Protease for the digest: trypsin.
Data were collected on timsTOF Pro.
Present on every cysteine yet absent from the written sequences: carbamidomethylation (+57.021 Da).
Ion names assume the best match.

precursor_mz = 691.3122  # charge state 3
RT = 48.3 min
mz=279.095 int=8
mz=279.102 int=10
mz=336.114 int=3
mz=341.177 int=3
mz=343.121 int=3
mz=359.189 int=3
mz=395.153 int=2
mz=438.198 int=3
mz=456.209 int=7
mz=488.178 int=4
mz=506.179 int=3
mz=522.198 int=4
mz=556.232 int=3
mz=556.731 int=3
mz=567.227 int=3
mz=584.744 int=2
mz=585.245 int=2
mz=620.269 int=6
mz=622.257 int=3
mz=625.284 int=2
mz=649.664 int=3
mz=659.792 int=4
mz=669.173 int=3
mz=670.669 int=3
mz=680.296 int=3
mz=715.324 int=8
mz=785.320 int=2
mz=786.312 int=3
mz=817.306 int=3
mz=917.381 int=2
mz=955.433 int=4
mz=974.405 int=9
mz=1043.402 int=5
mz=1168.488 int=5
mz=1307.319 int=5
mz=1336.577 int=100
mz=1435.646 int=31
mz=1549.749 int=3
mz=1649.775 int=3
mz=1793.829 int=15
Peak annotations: b2 at 279.095; b3 at 336.114; internal GSTI at 359.189; b5-H2O at 506.179; y9++ at 556.232; y9++ M+1 at 556.731; y10++ at 584.744; y10++ M+1 at 585.245; y11++ at 620.269; y12-H2O++ at 659.792; y5 at 715.324; y7 at 917.381; y8 at 974.405; y10 at 1168.488; y12 at 1336.577; y13 at 1435.646; y15 at 1649.775; y17 at 1793.829
Top hit: YDGSTIVPAGHGSDYEEFK
Certainty: 0.99
Modified residues: none; Error: -1.1 ppm; Matched intensity: 73%; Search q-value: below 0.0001